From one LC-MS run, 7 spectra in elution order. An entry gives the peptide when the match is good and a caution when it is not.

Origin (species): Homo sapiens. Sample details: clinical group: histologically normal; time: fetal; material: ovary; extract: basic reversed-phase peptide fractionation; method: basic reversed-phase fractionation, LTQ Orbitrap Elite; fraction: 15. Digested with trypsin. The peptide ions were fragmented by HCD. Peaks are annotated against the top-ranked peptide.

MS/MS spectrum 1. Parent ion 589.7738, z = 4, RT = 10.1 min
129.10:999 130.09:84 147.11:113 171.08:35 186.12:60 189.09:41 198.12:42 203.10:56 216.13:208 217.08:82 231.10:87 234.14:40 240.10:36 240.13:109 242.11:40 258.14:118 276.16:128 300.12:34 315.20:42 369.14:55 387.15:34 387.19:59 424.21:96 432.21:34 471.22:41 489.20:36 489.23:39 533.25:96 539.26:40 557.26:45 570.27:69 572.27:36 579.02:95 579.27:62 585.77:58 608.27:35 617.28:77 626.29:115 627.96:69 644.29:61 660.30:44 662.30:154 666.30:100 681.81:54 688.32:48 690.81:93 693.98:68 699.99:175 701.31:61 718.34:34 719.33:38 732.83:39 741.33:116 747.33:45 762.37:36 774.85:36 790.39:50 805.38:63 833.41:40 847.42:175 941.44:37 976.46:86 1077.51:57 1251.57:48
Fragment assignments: 147.11 (y1); 276.16 (y2); 203.10 (y3++); 533.25 (y4); 662.30 (y5); 790.39 (y6); 847.42 (y7); 424.21 (y7++); 1077.51 (y9); 539.26 (y9++); 1251.57 (y11); 626.29 (y11++); 741.33 (y13++); 805.38 (y14++); 941.44 (y17++); 627.96 (y17+++); 666.30 (y18+++); 699.99 (y19+++); 557.26 (y20++++); 747.33 (b7); 976.46 (b9); 690.81 (b13++); 129.10 (y1-H2O); 130.09 (y1-NH3); 258.14 (y2-H2O); 387.19 (y3-H2O); 644.29 (y5-H2O); 617.28 (y11-H2O++); 732.83 (y13-NH3++); 242.11 (b2-NH3); 681.81 (b13-H2O++); 774.85 (b15-H2O++); 719.33 (a7); 171.08 (int ST-H2O); 186.12 (int GK); 189.09 (int ST); 217.08 (int TD); 231.10 (int TE); 369.14 (int EQE-H2O); 387.15 (int EQE)
Top candidate: [Carbamyl]-SKTDGSQKTESSTEGKEQEEK (confident)

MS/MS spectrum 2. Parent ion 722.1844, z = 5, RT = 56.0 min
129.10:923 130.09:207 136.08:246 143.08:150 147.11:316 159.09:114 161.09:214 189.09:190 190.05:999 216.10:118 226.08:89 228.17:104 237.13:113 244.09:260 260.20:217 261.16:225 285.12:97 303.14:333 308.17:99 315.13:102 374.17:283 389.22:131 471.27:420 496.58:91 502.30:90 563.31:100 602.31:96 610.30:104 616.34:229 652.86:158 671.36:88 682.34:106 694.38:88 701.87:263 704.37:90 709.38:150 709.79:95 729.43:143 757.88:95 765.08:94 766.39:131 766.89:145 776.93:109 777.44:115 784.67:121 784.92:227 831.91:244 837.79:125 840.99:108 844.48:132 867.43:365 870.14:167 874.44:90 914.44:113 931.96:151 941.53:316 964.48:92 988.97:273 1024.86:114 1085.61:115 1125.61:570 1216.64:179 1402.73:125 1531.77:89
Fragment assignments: 147.11 (y1); 260.20 (y2); 844.48 (y8); 941.53 (y9); 471.27 (y9++); 1125.61 (y11); 563.31 (y11++); 776.93 (y15++); 840.99 (y16++); 1085.61 (y20++); 190.05 (b1); 303.14 (b2); 374.17 (b3); 610.30 (b5); 914.44 (b16++); 129.10 (y1-H2O); 130.09 (y1-NH3); 709.38 (precursor-CH4SO^5); 226.08 (int GEG-H2O); 244.09 (int GEG); 308.17 (int AVH); 136.08 (imm Y); 777.44 (y15++ isotope)
Top candidate: [Acetyl]-M[Oxidation]LAVHFDKPGGPENLYVKEVAKPSPGEGEVLLK (fairly confident)

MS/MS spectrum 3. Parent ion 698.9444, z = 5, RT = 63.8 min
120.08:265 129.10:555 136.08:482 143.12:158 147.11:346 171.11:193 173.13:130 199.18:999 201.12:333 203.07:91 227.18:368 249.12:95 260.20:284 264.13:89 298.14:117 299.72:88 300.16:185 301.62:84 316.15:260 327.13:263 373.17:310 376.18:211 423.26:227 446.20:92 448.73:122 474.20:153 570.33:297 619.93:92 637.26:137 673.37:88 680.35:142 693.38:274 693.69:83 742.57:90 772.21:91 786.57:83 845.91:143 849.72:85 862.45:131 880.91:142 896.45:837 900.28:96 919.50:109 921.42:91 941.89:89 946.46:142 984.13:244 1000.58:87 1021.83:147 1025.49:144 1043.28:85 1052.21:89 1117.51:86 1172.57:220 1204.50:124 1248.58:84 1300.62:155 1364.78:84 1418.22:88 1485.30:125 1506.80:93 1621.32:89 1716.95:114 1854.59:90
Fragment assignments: 147.11 (y1); 260.20 (y2); 423.26 (y3); 570.33 (y4); 896.45 (y7); 448.73 (y7++); 1025.49 (y8); 1172.57 (y9); 1300.62 (y10); 845.91 (y13++); 227.18 (b2); 129.10 (y1-H2O); 199.18 (a2); 143.12 (int IG-CO); 171.11 (int IG); 173.13 (int LS-CO); 201.12 (int LS); 203.07 (int SD); 298.14 (int LSD-H2O); 300.16 (int GLE); 316.15 (int LSD); 327.13 (int PND); 373.17 (int SDIG); 474.20 (int PNDF); 637.26 (int PNDFY); 120.08 (imm F); 136.08 (imm Y)
Top candidate: ILSDIGLEYC[Carbamidomethyl]KEHIEDFKQFEPNDFYLK (fairly confident)

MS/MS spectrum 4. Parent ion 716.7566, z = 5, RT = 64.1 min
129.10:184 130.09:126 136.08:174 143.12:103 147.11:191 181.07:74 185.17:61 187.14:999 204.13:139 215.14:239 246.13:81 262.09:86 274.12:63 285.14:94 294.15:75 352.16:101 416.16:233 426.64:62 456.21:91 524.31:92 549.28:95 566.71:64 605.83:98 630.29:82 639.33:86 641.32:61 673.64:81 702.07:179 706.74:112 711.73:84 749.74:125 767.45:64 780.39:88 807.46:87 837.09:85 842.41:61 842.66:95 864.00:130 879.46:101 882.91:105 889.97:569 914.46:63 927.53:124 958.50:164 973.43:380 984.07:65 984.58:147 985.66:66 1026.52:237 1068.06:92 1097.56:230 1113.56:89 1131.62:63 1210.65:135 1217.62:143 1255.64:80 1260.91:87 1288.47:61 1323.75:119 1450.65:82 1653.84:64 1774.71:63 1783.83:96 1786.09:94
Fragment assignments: 147.11 (y1); 524.31 (y4); 639.33 (y5); 1026.52 (y9); 1097.56 (y10); 549.28 (y10++); 1210.65 (y11); 605.83 (y11++); 1323.75 (y12); 889.97 (y16++); 958.50 (y17++); 749.74 (y20+++); 641.32 (y28^5); 215.14 (b2); 630.29 (b5); 973.43 (b8); 129.10 (y1-H2O); 130.09 (y1-NH3); 1783.83 (b15-H2O); 187.14 (a2); 246.13 (int C[Carbamidomethyl]L-CO); 262.09 (int TC[Carbamidomethyl]); 274.12 (int C[Carbamidomethyl]L); 285.14 (int FH); 352.16 (int DHV); 416.16 (int YDH); 456.21 (int PTEQ); 136.08 (imm Y)
Top candidate: TLYDHVDEVTC[Carbamidomethyl]LAFHPTEQILASGSRDYTLK (fairly confident)

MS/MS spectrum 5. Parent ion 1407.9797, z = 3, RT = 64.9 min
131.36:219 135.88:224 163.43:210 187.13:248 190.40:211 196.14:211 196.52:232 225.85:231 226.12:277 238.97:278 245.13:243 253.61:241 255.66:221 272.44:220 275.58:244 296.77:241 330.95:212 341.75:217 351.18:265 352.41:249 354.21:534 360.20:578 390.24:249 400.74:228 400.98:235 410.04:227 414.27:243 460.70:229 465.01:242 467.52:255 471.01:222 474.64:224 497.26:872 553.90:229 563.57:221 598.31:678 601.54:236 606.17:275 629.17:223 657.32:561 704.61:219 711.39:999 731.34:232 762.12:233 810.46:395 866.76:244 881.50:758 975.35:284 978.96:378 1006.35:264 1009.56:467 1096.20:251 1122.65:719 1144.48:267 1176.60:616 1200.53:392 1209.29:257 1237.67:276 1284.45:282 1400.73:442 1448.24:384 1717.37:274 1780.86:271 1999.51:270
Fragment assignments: 360.20 (y3); 497.26 (y4); 598.31 (y5); 711.39 (y6); 810.46 (y7); 881.50 (y8); 1009.56 (y9); 1122.65 (y10); 1237.67 (y11); 1400.73 (y12); 1780.86 (y15); 657.32 (b6); 1176.60 (b10); 354.21 (int PQK)
Top candidate: SSPQKEVKYEPFSFADDIGSNN[Deamidated]C[Carbamidomethyl]GYYDLQAVLTHQGR (tentative); else SSPQKEVKYEPFSFADDIGSN[Deamidated]NC[Carbamidomethyl]GYYDLQAVLTHQGR (doubtful); else SSPQKEVKYEPFSFADDIGSNNC[Carbamidomethyl]GYYDLQAVLTHQGR as its M+1 isotope (doubtful)

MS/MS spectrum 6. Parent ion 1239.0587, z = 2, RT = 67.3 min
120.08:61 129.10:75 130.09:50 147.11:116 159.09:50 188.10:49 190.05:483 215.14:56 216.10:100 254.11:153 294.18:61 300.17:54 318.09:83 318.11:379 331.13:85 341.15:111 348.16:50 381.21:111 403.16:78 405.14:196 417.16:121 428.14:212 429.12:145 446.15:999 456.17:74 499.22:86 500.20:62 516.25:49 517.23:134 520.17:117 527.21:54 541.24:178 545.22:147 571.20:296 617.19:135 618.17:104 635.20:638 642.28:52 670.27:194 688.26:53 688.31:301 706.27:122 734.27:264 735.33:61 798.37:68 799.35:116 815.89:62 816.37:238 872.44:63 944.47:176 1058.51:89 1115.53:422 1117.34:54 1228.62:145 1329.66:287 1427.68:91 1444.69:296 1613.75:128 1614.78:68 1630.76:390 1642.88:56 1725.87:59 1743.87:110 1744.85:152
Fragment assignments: 147.11 (y1); 294.18 (y2); 381.21 (y3); 541.24 (y4); 688.31 (y5); 816.37 (y6); 944.47 (y7); 1058.51 (y8); 1115.53 (y9); 1228.62 (y10); 1329.66 (y11); 1444.69 (y12); 1630.76 (y13); 815.89 (y13++); 1743.87 (y14); 872.44 (y14++); 190.05 (b1); 318.11 (b2); 405.14 (b3); 520.17 (b4); 635.20 (b5); 734.27 (b6); 129.10 (y1-H2O); 130.09 (y1-NH3); 798.37 (y6-H2O); 799.35 (y6-NH3); 1427.68 (y12-NH3); 1613.75 (y13-NH3); 254.11 (b2-CH4SO); 341.15 (b3-CH4SO); 456.17 (b4-CH4SO); 571.20 (b5-CH4SO); 617.19 (b5-H2O); 618.17 (b5-NH3); 670.27 (b6-CH4SO); 706.27 (a6); 188.10 (int QS-CO); 215.14 (int TL); 216.10 (int QS); 300.17 (int IW); 318.09 (int SDD); 331.13 (int QSD); 403.16 (int WDT); 417.16 (int SDDV); 446.15 (int QSDD); 516.25 (int IWDT); 120.08 (imm F); 159.09 (imm W)
Top candidate: [Acetyl]-M[Oxidation]QSDDVIWDTLGNKQFC[Carbamidomethyl]SFK (confident)

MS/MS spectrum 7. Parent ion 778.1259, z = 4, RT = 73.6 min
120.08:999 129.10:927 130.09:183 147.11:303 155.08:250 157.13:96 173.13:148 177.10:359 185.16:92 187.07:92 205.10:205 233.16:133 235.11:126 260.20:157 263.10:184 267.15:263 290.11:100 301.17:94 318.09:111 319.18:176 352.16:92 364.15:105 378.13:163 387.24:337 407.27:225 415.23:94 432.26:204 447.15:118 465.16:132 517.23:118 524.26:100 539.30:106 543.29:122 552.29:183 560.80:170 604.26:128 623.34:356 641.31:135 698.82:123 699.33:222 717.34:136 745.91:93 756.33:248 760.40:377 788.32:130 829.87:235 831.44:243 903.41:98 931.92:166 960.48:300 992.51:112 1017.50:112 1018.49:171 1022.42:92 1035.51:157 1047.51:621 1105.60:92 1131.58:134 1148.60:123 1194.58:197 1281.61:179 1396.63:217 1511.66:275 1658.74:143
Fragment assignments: 147.11 (y1); 260.20 (y2); 407.27 (y3); 623.34 (y5); 760.40 (y6); 831.44 (y7); 960.48 (y8); 1047.51 (y9); 524.26 (y9++); 1194.58 (y10); 1281.61 (y11); 641.31 (y11++); 1396.63 (y12); 698.82 (y12++); 1511.66 (y13); 756.33 (y13++); 1658.74 (y14); 829.87 (y14++); 903.41 (y15++); 931.92 (y16++); 319.18 (b2); 432.26 (b3); 1035.51 (b9); 1148.60 (b10); 717.34 (b19+++); 129.10 (y1-H2O); 130.09 (y1-NH3); 301.17 (b2-H2O); 415.23 (b3-NH3); 1017.50 (b9-H2O); 1018.49 (b9-NH3); 1131.58 (b10-NH3); 177.10 (int GF-CO); 187.07 (int DA); 205.10 (int GF); 235.11 (int SF); 263.10 (int FD); 318.09 (int DDS); 352.16 (int GFF); 364.15 (int FSE); 378.13 (int FDD); 465.16 (int FDDS); 120.08 (imm F)
Top candidate: [Carbamyl]-KFISDKDASIVGFFDDSFSEAHSEFLK (confident)